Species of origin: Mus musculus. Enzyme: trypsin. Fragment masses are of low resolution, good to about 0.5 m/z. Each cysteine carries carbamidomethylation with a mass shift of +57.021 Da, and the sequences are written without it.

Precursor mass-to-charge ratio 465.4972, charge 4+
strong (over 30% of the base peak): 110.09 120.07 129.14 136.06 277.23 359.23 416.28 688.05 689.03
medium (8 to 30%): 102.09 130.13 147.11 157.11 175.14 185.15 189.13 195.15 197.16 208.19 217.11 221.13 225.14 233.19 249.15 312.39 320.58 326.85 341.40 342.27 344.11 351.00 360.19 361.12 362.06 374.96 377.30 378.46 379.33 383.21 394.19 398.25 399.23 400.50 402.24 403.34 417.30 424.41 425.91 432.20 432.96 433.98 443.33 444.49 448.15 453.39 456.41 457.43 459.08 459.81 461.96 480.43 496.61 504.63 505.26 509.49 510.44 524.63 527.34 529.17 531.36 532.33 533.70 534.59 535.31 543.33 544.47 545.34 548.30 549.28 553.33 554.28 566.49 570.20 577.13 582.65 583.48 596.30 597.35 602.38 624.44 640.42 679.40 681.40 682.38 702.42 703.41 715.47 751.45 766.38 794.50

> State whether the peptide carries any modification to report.
No modifications to list.

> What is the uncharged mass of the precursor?
Applying (m/z − 1.00728) × 4 yields 1857.960 Da.

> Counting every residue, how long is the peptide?
17 residues.

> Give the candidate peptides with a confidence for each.
1. LFSHPREPTLGAHGPSR - 0.99

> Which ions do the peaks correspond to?
y1 175.14, y3 359.23, y4 416.28, y5 553.33, y5(2+) 277.23, y6 624.44, y7 681.40, y8 794.50, y13(2+) 688.05, y1-H2O 157.11, y5-H2O 535.31, a2 233.19, immonium H 110.09, immonium F 120.07, y3 13C 360.19, y4 13C 417.30, y5 13C 554.28, y7 13C 682.38

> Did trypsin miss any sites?
n = 1; after R6.